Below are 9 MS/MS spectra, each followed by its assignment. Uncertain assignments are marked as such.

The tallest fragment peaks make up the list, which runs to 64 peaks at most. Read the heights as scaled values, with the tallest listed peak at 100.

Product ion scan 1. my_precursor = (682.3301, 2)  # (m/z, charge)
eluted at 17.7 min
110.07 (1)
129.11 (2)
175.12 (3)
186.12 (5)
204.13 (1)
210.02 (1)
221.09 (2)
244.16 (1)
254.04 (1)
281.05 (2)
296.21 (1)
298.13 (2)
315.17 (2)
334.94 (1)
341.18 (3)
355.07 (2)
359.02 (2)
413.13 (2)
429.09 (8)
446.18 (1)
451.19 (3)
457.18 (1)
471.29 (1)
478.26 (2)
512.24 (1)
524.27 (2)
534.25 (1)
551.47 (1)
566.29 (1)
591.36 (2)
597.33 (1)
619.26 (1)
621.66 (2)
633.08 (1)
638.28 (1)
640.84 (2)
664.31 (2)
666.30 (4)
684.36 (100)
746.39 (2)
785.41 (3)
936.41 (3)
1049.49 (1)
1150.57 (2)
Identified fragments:
110.07,immonium H
186.12,a2
204.13,y2
298.13,b3-17
315.17,b3
512.24,b9^2+
785.41,y7
936.41,y8
1049.49,y9
Best candidate: NVTLC(triox)GHLHHGK
Confidence in the match: uncertain, 40%
Also possible: none in contention

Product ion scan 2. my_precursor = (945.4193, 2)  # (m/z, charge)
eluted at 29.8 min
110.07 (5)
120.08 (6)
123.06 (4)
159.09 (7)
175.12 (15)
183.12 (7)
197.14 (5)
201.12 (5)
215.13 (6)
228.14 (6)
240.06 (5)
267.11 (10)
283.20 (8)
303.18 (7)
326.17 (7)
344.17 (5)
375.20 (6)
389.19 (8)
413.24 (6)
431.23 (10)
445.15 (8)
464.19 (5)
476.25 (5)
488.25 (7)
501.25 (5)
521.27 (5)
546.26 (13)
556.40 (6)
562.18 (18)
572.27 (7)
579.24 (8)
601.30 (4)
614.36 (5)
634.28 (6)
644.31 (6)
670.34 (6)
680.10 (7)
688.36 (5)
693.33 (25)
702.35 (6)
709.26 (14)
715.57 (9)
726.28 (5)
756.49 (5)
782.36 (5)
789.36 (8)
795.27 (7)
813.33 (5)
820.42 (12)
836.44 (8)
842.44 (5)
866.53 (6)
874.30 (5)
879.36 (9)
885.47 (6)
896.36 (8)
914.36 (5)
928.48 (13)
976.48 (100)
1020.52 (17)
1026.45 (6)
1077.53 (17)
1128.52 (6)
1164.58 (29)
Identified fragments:
120.08,immonium F
175.12,y1
303.18,y2
431.23,y3
464.19,b4
546.26,y4
562.18,b5-17
693.33,y5
709.26,b6-17
726.28,b6
896.36,b8-18
914.36,b8
976.48,y8
1077.53,y9
1164.58,y10
Best candidate: QATM(diox)DFSTPSVFDQQR
Confidence in the match: probable, 90%
Also possible: none in contention
Modified residues: dioxidation on M4 | Calculated monoisotopic mass: 1888.8261 Da | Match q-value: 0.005 | From protein: Ankyrin repeat domain-containing protein 55 (ANKRD55, Q3KP44) | Species: Homo sapiens | Order not shown by the fragments: Q1-M4, D5-F6, P9-V11

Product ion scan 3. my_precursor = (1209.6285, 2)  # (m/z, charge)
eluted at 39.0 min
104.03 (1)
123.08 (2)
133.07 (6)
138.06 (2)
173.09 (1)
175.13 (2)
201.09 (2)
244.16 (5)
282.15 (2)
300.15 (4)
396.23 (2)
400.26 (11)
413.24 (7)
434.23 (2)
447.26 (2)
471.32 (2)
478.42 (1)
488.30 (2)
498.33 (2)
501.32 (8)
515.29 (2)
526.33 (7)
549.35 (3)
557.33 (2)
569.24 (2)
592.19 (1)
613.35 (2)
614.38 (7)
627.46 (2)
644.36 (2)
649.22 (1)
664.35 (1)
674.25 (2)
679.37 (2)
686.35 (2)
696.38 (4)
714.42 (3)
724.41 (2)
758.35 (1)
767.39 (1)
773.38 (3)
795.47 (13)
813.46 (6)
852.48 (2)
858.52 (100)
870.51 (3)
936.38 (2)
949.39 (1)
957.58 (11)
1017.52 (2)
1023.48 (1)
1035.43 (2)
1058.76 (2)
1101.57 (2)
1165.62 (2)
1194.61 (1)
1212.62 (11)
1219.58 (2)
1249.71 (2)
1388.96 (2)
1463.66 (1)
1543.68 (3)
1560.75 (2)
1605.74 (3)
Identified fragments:
173.09,a2
201.09,b2
244.16,y2
282.15,b3-18
300.15,b3
400.26,y3
413.24,b4
501.32,y4
526.33,b5
592.19,int PEDC(triox)V
613.35,b6
696.38,b7-18
795.47,b8-18
813.46,b8
852.48,b9-18
858.52,y7
870.51,b9
957.58,y8
1165.62,y21-17^2+
1560.75,b15
Best candidate: AEVLISTVGPEDC(triox)VVPFLTRPK
Confidence in the match: favoured, 80%
Also possible: none in contention

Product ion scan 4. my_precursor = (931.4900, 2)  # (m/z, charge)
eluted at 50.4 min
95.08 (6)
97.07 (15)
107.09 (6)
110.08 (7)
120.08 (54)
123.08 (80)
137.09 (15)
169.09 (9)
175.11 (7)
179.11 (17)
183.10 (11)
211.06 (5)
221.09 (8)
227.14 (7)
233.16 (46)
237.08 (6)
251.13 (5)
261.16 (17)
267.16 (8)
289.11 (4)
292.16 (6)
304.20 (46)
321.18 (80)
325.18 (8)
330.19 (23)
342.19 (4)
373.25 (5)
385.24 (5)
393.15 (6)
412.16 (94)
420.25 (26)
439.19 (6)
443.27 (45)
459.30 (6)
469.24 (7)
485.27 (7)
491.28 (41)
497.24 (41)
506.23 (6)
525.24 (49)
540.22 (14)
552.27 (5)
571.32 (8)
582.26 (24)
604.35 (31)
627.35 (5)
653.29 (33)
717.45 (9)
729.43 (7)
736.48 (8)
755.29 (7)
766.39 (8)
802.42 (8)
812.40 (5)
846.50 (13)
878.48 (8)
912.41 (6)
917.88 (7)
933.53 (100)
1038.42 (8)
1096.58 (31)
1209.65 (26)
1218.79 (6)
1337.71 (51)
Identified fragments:
120.08,immonium F
233.16,a2
261.16,b2
321.18,y3
412.16,b3
420.25,y4
491.28,y5
497.24,a4
525.24,b4
582.26,b5
653.29,b6
717.45,y7
766.39,b7
846.50,y8
933.53,y9
1096.58,y10
1209.65,y11
1337.71,y13
Best candidate: FIC(triox)IGALYSELLAVSSK
Confidence in the match: probable, 90%
Also possible: none in contention
Modified residues: trioxidation on C3 | Calculated monoisotopic mass: 1860.9543 Da | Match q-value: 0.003 | From protein: E3 ubiquitin-protein ligase UBR5 (UBR5, O95071) | Species: Homo sapiens | Order not shown by the fragments: F1-I2, S15-K17

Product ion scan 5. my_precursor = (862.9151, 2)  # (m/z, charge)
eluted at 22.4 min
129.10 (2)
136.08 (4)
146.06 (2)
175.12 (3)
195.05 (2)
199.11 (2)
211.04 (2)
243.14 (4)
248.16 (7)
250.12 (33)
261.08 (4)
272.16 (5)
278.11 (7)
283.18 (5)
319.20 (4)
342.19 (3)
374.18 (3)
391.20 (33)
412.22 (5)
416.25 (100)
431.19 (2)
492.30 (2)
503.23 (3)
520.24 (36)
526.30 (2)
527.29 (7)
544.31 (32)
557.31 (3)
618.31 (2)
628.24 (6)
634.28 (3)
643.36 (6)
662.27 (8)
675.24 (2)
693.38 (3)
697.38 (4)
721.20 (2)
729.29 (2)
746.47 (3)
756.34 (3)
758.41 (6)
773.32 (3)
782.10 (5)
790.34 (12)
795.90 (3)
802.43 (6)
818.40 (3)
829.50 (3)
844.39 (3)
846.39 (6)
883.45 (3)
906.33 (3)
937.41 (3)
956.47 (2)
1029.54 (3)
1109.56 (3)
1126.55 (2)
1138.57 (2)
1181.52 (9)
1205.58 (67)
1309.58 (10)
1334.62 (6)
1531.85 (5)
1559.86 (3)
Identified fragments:
136.08,immonium Y
248.16,y2
250.12,a2
278.11,b2
283.18,int PGK
319.20,y3
374.18,b3-17
391.20,b3
412.22,int EPGK
416.25,y4
520.24,b4
526.30,y5-18
527.29,y5-17
544.31,y5
1181.52,b10
1205.58,y11
1309.58,b11
1334.62,y12
Best candidate: NYLEPGKEC(triox)VQPATK
Confidence in the match: favoured, 80%
Also possible: none in contention

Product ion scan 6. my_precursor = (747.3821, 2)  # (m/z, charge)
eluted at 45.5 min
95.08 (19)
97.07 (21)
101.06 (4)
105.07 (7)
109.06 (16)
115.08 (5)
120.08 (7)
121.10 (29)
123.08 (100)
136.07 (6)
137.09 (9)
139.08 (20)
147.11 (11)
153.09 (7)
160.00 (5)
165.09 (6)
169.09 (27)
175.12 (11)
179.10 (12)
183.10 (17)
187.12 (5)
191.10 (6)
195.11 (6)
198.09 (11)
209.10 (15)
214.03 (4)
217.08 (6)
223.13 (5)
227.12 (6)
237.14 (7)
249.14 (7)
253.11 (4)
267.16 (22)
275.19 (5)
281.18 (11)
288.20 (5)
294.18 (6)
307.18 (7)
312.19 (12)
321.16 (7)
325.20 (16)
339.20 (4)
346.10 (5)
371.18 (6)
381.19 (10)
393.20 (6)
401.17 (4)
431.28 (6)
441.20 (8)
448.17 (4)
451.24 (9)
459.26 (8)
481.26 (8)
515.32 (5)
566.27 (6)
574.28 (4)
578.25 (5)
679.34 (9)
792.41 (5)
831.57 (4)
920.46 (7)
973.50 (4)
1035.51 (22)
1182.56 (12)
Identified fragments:
120.08,immonium F
175.12,y1
288.20,y2
294.18,b3-18
312.19,b3
451.24,y3
459.26,b4
566.27,y4
574.28,b5
679.34,y5
792.41,y6
920.46,y7
1035.51,y8
1182.56,y9
Best candidate: TPLFDQIIDM(diox)LR
Confidence in the match: probable, 90%
Also possible: none in contention
Modified residues: dioxidation on M10 | Calculated monoisotopic mass: 1492.7596 Da | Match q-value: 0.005 | From protein: Delta-1-pyrroline-5-carboxylate synthase (ALDH18A1, P54886) | Species: Homo sapiens | Order not shown by the fragments: T1-L3

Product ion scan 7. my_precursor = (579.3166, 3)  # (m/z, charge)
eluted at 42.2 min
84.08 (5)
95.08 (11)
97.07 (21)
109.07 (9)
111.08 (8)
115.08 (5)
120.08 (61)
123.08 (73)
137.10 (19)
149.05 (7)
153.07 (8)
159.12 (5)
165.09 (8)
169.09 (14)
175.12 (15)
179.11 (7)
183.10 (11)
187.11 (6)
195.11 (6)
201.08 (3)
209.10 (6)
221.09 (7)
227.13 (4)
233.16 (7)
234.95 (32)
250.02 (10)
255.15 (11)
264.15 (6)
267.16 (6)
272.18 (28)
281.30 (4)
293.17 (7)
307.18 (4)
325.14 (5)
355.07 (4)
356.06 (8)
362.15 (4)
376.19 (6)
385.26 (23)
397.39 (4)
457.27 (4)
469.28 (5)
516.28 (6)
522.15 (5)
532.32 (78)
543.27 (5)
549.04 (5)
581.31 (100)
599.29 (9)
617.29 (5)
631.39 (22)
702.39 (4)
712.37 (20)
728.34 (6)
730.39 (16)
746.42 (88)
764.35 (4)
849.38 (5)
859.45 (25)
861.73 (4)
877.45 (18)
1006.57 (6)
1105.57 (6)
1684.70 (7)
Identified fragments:
120.08,immonium F
175.12,y1
255.15,y2-17
272.18,y2
385.26,y3
532.32,y4
599.29,b5-18
617.29,b5
631.39,y5
702.39,a6
712.37,b6-18
730.39,b6
746.42,y6
859.45,b7-18
877.45,b7
1006.57,y8
1105.57,b9
Best candidate: EM(diox)KPVIFLDVFLPR
Confidence in the match: favoured, 80%
Also possible: none in contention

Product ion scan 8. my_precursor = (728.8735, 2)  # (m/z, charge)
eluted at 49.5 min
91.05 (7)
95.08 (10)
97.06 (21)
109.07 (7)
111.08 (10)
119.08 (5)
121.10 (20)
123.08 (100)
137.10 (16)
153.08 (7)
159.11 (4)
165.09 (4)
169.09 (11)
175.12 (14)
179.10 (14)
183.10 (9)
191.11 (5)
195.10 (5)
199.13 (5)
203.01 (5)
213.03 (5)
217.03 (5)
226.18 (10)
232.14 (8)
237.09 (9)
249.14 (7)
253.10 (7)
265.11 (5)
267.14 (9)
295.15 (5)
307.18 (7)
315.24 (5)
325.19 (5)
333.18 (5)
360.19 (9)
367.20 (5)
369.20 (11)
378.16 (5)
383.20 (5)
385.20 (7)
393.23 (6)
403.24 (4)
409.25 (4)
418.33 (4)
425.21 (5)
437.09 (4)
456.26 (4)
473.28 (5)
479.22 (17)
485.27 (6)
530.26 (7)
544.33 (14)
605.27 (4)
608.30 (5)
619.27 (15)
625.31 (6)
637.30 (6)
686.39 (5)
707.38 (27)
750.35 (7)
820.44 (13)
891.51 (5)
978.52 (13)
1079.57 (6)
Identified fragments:
175.12,y1
237.09,a2
378.16,b3
456.26,y4-17
473.28,y4
479.22,b4
544.33,y5
619.27,b6-18
637.30,b6
707.38,y6
891.51,y8
978.52,y9
1079.57,y10
Best candidate: C(triox)LLTSAIYALQGR
Confidence in the match: probable, 85%
Also possible: none in contention
Modified residues: trioxidation on C1 | Calculated monoisotopic mass: 1455.7392 Da | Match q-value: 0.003 | From protein: Superkiller complex protein 3 (SKIC3, Q6PGP7) | Species: Homo sapiens | Order not shown by the fragments: C1-L3, L10-G12

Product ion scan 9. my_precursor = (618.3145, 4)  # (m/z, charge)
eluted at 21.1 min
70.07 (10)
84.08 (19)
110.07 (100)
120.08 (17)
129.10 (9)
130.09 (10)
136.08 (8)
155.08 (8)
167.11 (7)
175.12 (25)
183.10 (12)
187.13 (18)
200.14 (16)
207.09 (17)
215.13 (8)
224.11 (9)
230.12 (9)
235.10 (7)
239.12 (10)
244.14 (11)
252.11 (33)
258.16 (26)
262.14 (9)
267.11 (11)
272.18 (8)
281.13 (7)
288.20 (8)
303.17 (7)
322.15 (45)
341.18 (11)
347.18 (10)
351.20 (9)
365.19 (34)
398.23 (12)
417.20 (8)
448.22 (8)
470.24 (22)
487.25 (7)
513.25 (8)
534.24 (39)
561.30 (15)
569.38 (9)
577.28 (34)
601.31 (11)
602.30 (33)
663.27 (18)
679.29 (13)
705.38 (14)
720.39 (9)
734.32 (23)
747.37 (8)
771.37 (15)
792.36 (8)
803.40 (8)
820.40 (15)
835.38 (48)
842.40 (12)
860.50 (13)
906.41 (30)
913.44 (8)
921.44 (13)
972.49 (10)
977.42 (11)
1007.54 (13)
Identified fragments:
70.07,immonium P
84.08,immonium K-17
110.07,immonium H
175.12,y1
224.11,a2
252.11,b2
258.16,y2-64
322.15,y2
341.18,int PDK
347.18,b3-18
365.19,b3
534.24,y4
577.28,b5
663.27,y5
734.32,y6
771.37,y7-64
820.40,b7
842.40,y8-64
906.41,y8
913.44,y9-64
977.42,y9
Best candidate: HNIPDKN(deam)GRLPLHAATAEPDM(ox)R
Confidence in the match: favoured, 70%
Also possible: HNIPDKNGRLPLHAATAEPDM(ox)R picked at isotope +1 (outside chance, 15%)
From protein: Ankyrin repeat domain-containing protein 55 (ANKRD55, Q3KP44) | Species: Homo sapiens

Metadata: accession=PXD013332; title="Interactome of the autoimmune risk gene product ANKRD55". This one is from Homo sapiens. Conditions of this sample: strain: HEK293; material: cells; genotype: overexpression of FLAG-ANKRD55 isoform 001; extract: total protein extract, FLAG immunoprecipitate; method: nanoLC-MS/MS, LTQ Orbitrap XL, DDA CID. enzyme=trypsin. Which fragmentation method? CID.